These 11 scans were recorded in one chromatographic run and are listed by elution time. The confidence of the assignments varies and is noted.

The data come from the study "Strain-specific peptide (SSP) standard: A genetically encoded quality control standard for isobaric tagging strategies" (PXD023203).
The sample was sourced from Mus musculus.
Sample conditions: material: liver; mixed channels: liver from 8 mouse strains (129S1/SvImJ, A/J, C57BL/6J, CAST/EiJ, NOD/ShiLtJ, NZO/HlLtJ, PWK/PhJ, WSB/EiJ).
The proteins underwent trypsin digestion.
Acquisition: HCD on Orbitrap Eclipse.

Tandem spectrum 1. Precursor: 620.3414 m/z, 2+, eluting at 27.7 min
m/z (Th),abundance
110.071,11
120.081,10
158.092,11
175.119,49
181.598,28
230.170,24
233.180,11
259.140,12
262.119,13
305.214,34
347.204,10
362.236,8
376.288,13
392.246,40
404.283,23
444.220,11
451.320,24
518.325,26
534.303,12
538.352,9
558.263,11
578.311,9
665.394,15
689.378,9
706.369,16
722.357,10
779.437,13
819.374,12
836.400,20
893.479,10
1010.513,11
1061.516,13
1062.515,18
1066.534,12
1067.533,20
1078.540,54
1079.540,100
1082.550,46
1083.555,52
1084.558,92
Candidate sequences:
1. [+304.2071]-VNFNNATR	0.99
Peak assignments:
* 120.081 = immonium F
* 158.092 = y_1-NH3
* 175.119 = y_1
* 259.140 = y_2-NH3
* 305.214 = intact tag
* 347.204 = y_3
* 376.288 = a_1
* 404.283 = b_1
* 444.220 = y_4-NH3
* 518.325 = b_2
* 558.263 = y_5-NH3
* 665.394 = b_3
* 722.357 = y_6
* 779.437 = b_4
* 819.374 = y_7-NH3
* 836.400 = y_7
* 893.479 = b_5

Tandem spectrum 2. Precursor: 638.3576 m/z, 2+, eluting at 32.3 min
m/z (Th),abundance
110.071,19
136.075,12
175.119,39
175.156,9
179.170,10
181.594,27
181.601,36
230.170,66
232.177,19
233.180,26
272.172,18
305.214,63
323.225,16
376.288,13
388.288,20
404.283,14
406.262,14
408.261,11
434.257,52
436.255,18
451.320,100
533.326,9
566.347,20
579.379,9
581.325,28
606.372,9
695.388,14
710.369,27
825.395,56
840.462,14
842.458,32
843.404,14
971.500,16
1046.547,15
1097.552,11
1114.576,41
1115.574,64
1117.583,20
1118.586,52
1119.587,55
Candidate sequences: unknown

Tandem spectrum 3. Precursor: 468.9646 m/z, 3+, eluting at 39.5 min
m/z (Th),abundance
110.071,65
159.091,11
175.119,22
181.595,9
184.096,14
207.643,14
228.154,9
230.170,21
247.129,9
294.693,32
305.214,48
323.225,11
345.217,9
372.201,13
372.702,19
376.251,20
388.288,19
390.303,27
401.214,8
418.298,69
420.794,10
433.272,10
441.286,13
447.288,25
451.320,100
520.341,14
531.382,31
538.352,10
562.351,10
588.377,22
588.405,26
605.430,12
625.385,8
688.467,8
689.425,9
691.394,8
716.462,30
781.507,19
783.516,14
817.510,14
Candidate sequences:
1. [+304.2071]-ILGQTHK[+304.2071]	0.99
Peak assignments:
* 110.071 = immonium H
* 294.693 = y_2++
* 305.214 = intact tag
* 345.217 = y_3++
* 390.303 = a_1
* 418.298 = b_1
* 451.320 = y_1
* 531.382 = b_2
* 588.377 = y_2
* 588.405 = b_3
* 688.467 = a_4
* 689.425 = y_3
* 716.462 = b_4
* 817.510 = b_5

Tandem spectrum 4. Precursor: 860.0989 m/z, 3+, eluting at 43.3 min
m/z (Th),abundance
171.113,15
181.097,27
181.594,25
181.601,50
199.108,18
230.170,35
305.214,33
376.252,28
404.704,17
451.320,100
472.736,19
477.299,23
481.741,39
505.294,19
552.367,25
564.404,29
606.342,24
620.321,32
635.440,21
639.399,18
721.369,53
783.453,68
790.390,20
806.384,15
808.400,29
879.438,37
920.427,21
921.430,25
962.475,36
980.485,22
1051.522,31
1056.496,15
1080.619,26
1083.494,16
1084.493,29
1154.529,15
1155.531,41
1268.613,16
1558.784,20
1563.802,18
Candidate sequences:
1. [+304.2071]-TAEDSATAMNSDPTVGSSTK[+304.2071]	0.99
Peak assignments:
* 171.113 = internal PT-CO
* 181.097 = internal PT-H2O
* 199.108 = internal PT
* 305.214 = intact tag
* 451.320 = y_1
* 477.299 = b_2
* 552.367 = y_2
* 606.342 = b_3
* 639.399 = y_3
* 721.369 = b_4
* 783.453 = y_5
* 790.390 = b_5-H2O
* 808.400 = b_5
* 879.438 = b_6
* 962.475 = b_7-H2O
* 980.485 = b_7
* 1051.522 = b_8
* 1080.619 = y_8
Likely interfering peptide: [+304.2071]-AEDGENYAIK[+304.2071], 2+, precursor 859.47. Ions: b_2 505.294, y_2 564.404, b_3 620.321, y_3 635.440, b_5 806.384, b_6 920.427, b_7 1083.494, b_8 1154.529

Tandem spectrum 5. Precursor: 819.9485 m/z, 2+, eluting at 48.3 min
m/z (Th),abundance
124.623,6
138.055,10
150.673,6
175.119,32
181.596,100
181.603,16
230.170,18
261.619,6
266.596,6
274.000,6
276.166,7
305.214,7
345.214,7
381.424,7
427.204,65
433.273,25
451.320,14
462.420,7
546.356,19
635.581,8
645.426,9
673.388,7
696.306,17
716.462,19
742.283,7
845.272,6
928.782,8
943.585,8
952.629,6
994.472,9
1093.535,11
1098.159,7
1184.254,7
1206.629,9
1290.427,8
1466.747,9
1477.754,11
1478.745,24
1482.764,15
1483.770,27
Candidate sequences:
1. [+304.2071]-GALVAINPGDHDR	0.99
Peak assignments:
* 175.119 = y_1
* 305.214 = intact tag
* 427.204 = y_3
* 433.273 = b_2
* 546.356 = b_3
* 645.426 = b_4
* 696.306 = y_6
* 716.462 = b_5
* 943.585 = b_7
* 994.472 = y_9
* 1093.535 = y_10
* 1206.629 = y_11

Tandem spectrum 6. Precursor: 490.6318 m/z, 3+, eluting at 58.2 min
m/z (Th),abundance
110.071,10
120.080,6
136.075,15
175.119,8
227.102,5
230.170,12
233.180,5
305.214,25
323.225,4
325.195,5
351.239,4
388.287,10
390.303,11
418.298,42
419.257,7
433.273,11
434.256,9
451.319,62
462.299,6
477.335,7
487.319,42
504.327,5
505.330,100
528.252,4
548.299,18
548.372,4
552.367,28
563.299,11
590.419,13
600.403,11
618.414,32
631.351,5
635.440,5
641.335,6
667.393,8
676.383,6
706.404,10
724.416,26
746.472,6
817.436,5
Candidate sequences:
1. [+304.2071]-LSLQGDTK[+304.2071]	0.99
Peak assignments:
* 305.214 = intact tag
* 325.195 = y_3-H2O++
* 390.303 = a_1
* 418.298 = b_1
* 451.319 = y_1
* 477.335 = a_2
* 487.319 = b_2-H2O
* 505.330 = b_2
* 552.367 = y_2
* 590.419 = a_3
* 600.403 = b_3-H2O
* 618.414 = b_3
* 667.393 = y_3
* 706.404 = y_4-H2O
* 724.416 = y_4
* 746.472 = b_4

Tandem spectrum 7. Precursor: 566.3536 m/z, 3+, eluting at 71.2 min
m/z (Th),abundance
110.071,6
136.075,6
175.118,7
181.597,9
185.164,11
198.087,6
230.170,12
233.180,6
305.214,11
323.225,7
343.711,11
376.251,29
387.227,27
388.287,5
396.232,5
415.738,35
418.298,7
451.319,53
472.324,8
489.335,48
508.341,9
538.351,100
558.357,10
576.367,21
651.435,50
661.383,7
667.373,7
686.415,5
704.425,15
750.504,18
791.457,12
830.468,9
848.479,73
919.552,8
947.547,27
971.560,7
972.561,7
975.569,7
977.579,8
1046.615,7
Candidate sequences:
1. [+304.2071]-AISQSGVVISK[+304.2071]	0.99
Peak assignments:
* 305.214 = intact tag
* 376.251 = b_1
* 451.319 = y_1
* 489.335 = b_2
* 538.351 = y_2
* 558.357 = b_3-H2O
* 576.367 = b_3
* 651.435 = y_3
* 686.415 = b_4-H2O
* 704.425 = b_4
* 750.504 = y_4
* 791.457 = b_5
* 830.468 = b_6-H2O
* 848.479 = b_6
* 919.552 = a_7
* 947.547 = b_7
* 1046.615 = b_8

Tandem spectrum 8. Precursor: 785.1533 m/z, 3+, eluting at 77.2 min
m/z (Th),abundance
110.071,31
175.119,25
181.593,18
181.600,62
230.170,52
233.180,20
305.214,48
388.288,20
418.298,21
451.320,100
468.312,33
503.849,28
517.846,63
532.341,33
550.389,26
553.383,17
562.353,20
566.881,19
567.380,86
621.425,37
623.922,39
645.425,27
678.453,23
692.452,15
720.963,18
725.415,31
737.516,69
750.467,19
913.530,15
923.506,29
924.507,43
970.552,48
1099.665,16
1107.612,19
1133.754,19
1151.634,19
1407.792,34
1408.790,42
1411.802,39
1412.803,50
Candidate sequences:
1. [+304.2071]-K[+304.2071]PTVVLHGYEAVK[+304.2071]	0.99
Peak assignments:
* 110.071 = immonium H
* 305.214 = intact tag
* 451.320 = y_1
* 468.312 = b_3++
* 517.846 = b_4++
* 550.389 = y_2
* 567.380 = b_5++
* 621.425 = y_3
* 623.922 = b_6++
* 692.452 = b_7++
* 720.963 = b_8++
* 737.516 = b_1
* 750.467 = y_4
* 913.530 = y_5
* 970.552 = y_6
* 1107.612 = y_7
* 1133.754 = b_5

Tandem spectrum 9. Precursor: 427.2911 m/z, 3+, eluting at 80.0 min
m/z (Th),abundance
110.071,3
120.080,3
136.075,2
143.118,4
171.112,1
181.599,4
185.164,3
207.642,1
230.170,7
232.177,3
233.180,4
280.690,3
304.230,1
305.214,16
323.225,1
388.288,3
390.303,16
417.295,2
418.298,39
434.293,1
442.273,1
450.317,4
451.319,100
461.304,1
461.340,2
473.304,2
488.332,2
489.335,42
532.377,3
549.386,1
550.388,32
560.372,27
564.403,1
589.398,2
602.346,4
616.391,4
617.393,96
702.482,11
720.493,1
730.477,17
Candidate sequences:
1. [+304.2071]-IAAGLVK[+304.2071]	0.99
Peak assignments:
* 143.118 = internal GL-CO
* 171.112 = internal GL
* 305.214 = intact tag
* 390.303 = a_1
* 418.298 = b_1
* 434.293 = y_1-NH3
* 451.319 = y_1
* 461.340 = a_2
* 489.335 = b_2
* 532.377 = a_3
* 550.388 = y_2
* 560.372 = b_3
* 589.398 = a_4
* 617.393 = b_4
* 702.482 = y_4-H2O
* 720.493 = y_4
* 730.477 = b_5

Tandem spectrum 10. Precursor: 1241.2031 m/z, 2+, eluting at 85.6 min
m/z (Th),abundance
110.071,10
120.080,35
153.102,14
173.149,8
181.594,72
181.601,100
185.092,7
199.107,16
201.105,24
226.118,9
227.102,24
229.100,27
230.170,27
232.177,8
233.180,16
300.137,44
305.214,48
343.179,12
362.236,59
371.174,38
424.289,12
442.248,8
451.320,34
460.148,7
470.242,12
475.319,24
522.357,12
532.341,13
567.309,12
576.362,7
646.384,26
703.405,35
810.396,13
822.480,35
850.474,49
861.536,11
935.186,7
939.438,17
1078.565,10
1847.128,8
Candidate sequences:
1. [+304.2071]-GIGNGFPMAAVVTTPEIAK[+304.2071]	0.99
Peak assignments:
* 120.080 = immonium F
* 300.137 = internal PMA
* 305.214 = intact tag
* 362.236 = b_1
* 371.174 = internal PMAA
* 451.320 = y_1
* 470.242 = internal PMAAV
* 475.319 = b_2
* 522.357 = y_2
* 532.341 = b_3
* 646.384 = b_4
* 703.405 = b_5
* 822.480 = a_6
* 850.474 = b_6
* 861.536 = y_5
* 1078.565 = b_8

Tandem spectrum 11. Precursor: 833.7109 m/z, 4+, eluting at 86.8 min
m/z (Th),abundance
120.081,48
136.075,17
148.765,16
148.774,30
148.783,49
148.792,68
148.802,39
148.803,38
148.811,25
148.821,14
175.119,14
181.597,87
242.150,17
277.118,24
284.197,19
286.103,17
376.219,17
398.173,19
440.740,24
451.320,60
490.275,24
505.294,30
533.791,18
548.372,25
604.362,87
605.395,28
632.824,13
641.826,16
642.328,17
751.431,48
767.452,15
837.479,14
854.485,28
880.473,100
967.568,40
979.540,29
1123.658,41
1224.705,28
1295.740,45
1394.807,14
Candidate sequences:
1. [+304.2071]-EAVFEVSDTMIAVLQVATGVISTLQIHR	0.90
Peak assignments:
* 120.081 = immonium F
* 175.119 = y_1
* 242.150 = internal LQ
* 277.118 = internal FE
* 284.197 = internal IAV
* 505.294 = b_2
* 604.362 = b_3
* 751.431 = b_4
* 767.452 = y_6
* 854.485 = y_7
* 880.473 = b_5
* 967.568 = y_8
* 979.540 = b_6
* 1123.658 = y_10
* 1224.705 = y_11
* 1295.740 = y_12
* 1394.807 = y_13